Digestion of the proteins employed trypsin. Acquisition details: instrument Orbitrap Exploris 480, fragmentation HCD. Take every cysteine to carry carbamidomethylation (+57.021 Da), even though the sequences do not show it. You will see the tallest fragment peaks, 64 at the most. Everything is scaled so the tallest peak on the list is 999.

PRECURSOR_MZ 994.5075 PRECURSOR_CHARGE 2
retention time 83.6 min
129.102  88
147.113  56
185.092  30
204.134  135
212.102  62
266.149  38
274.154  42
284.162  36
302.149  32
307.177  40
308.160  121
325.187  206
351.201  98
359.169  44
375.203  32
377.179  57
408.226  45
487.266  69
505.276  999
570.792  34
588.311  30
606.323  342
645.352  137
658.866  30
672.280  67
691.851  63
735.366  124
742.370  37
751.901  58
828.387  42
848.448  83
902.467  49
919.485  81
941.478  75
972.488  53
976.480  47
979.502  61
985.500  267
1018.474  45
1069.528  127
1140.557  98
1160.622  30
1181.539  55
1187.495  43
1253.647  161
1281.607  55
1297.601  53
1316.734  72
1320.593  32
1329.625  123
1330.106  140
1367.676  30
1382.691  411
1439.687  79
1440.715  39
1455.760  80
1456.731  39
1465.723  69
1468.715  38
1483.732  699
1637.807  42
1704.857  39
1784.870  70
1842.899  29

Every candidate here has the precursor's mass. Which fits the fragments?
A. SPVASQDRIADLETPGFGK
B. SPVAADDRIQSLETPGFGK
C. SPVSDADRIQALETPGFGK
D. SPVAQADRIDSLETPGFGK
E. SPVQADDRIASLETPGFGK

Choice C (SPVSDADRIQALETPGFGK).

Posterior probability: 99%
Assignments:
  129.102 y1-H2O
  147.113 y1
  185.092 b2
  204.134 y2
  266.149 b3-H2O
  284.162 b3
  302.149 int(PGF)
  351.201 y3
  359.169 int(PGFG)
  408.226 y4
  505.276 y5
  570.792 b11 2+
  588.311 y6-H2O
  606.323 y6
  658.866 y12 2+
  672.280 b7
  691.851 b13 2+
  735.366 y7
  742.370 b14 2+
  751.901 y14 2+
  828.387 b8
  848.448 y8
  902.467 y17 2+
  919.485 y9
  941.478 b9
  985.500 p-H2O 2+
  1069.528 b10
  1140.557 b11
  1160.622 y11
  1253.647 b12
  1316.734 y12
  1382.691 b13
  1465.723 b14-H2O
  1483.732 b14
  1637.807 b16
  1704.857 y16
  1784.870 b17